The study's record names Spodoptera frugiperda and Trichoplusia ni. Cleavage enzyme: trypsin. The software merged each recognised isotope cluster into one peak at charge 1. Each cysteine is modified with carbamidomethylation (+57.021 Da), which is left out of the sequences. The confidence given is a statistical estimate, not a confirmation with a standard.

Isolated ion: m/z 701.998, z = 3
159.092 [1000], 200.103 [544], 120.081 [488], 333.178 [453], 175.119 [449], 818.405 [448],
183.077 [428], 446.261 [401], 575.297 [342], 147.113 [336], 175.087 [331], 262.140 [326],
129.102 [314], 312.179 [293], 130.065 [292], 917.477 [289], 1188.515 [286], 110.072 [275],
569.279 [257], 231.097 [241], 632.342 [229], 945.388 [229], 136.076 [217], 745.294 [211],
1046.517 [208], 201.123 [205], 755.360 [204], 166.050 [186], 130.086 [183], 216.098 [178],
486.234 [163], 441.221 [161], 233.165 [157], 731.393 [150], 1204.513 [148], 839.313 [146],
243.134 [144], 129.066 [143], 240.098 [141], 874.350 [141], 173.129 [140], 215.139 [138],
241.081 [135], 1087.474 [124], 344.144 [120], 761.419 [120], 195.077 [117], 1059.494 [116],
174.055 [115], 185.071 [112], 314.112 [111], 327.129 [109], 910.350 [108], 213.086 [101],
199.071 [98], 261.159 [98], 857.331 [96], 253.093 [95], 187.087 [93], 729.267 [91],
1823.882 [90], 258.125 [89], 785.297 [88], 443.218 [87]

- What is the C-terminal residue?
  Residue: lysine (K).

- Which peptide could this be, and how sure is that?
  AQQFM(ox)HDALEVDAWLADK
Assignment confidence: very high, 99%

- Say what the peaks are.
  110.072 imm. H | 120.081 imm. F | 129.102 y(1)-18 | 130.086 y(1)-17 | 147.113 y(1) | 159.092 imm. W | 183.077 b(2)-17 | 200.103 b(2) | 215.139 int(LE-28) | 243.134 int(LE) | 253.093 int(HD) | 258.125 int(AW) | 262.140 y(2) | 333.178 y(3) | 344.144 int(EVD) | 446.261 y(4) | 486.234 int(DAWL) | 632.342 y(5) | 818.405 y(7) | 857.331 b(7)-17 | 874.350 b(7) | 917.477 y(8) | 945.388 b(8) | 1046.517 y(9)